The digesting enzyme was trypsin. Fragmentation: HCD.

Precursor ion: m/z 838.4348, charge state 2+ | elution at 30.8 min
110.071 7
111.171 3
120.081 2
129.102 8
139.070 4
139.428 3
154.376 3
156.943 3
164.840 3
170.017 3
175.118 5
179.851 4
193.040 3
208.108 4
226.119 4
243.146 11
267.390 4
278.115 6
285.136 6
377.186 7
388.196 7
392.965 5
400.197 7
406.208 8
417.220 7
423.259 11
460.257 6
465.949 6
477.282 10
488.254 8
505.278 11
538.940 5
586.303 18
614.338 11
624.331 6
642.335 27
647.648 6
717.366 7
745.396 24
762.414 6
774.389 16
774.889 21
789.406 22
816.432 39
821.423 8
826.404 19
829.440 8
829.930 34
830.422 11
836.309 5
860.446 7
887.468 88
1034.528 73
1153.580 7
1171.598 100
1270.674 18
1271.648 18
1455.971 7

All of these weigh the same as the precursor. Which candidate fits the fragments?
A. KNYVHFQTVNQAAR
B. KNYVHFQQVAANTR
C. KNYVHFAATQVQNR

C. Number of matched b and y ions: 13 for A, 13 for B and 17 for C.

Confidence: 0.99
Annotation: 1171.598 y10, 887.468 y8, 1034.528 y9, 816.432 y7, 829.930 p-NH3++, 642.335 b5, 745.396 y6, 789.406 b6, 774.889 y13++ isotope, 586.303 y10++, 1270.674 y11, 774.389 y13++, 614.338 a5, 505.278 b4, 243.146 b2, 477.282 a4, 829.440 p-H2O++, 488.254 b4-NH3, 406.208 b3, 860.446 b7, 417.220 y3, 1153.580 y10-H2O, 400.197 y3-NH3, 388.196 b3-H2O, 717.366 y12++, 110.071 immonium H, 285.136 int(HF), 278.115 int(NY), 624.331 b5-H2O, 175.118 y1, 226.119 b2-NH3, 120.081 immonium F